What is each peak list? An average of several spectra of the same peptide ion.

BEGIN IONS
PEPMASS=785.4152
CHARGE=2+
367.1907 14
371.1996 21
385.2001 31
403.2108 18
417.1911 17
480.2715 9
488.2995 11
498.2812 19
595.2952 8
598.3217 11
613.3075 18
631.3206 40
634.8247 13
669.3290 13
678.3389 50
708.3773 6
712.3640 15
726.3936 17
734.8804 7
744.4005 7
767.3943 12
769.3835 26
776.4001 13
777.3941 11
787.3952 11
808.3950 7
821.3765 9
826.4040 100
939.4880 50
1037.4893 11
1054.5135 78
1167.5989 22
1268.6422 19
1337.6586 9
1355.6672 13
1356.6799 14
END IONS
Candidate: TISTIDLGGNNIHSK (99%)
Mods: none; Elemental formula: C66H112N20O24; Theoretical neutral mass: 1568.8158 Da; Explained intensity: 88%; Backbone bonds with an ion: 11 of 14
Fragment annotation: y3 (371.1996), y5 (598.3217), y6 (712.3640), y7 (769.3835), y7^2+ (385.2001), y8 (826.4040), y9 (939.4880), y10 (1054.5135), y11 (1167.5989), y12 (1268.6422), y12^2+ (634.8247), y13 (1355.6672), y13^2+ (678.3389), y14^2+ (734.8804), b4 (403.2108), b6 (631.3206), b7 (744.4005), y8-H2O (808.3950), y10-NH3 (1037.4893), y13-H2O (1337.6586), y13-H2O^2+ (669.3290), b5-H2O (498.2812), b6-H2O (613.3075), b7-H2O (726.3936), precursor-H2O^2+ (776.4001), internal-STID (417.1911), y13 M+1 (1356.6799)

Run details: The biological material was derived from Zea mays. Which fragmentation method? CID.